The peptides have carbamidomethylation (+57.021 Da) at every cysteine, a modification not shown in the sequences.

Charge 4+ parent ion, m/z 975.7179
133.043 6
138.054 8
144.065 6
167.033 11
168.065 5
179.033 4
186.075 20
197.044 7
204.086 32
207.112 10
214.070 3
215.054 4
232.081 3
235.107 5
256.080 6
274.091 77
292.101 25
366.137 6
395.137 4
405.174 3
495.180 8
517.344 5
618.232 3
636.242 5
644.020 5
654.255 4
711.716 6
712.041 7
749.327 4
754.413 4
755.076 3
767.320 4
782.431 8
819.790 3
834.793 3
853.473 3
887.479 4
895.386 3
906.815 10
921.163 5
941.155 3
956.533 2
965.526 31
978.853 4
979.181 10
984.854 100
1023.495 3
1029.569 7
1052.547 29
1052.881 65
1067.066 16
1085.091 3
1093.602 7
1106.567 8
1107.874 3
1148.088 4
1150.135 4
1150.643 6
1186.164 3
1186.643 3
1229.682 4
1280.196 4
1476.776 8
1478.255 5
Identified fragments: y4+ (517.344) | y13++ (782.431) | y17++ (965.526) | y17+++ (644.020) | y18++ (1029.569) | y19++ (1093.602) | y20++ (1150.135) | y22+++ (819.790) | y23+++ (853.473) | y24+++ (906.815) | b2+ (235.107) | b3+ (395.137) | b6+ (654.255) | b8+ (895.386) | b9+ (1023.495) | b25+++ (941.155) | y19-NH3++ (1085.091) | b6-H2O+ (636.242) | b7-H2O+ (749.327) | a2+ (207.112) | HexNAc fragment oxonium (138.054) | HexNAc fragment oxonium (144.065) | HexNAc-2H2O oxonium (168.065) | HexNAc-H2O oxonium (186.075) | HexNAc oxonium (204.086) | NeuAc-H2O oxonium (274.091) | NeuAc oxonium (292.101) | HexHexNAc oxonium (366.137) | Y0+++ (984.854) | Y1+++ (1052.547) | Y0++ (1476.776) | imm C(cam) (133.043) | Y1+++ isotope (1052.881) | y20++ isotope (1150.643)
Sequence: SFCTSAIQKPPTAPPERQPQVDRTKL with O-linked sugar of composition HexNAc1Hex1NeuAc2 (+947.323 Da); the site is not settled (fairly high)

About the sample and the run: Protein cleavage by chymotrypsin. Mass spectrometer Q Exactive, fragmentation HCD.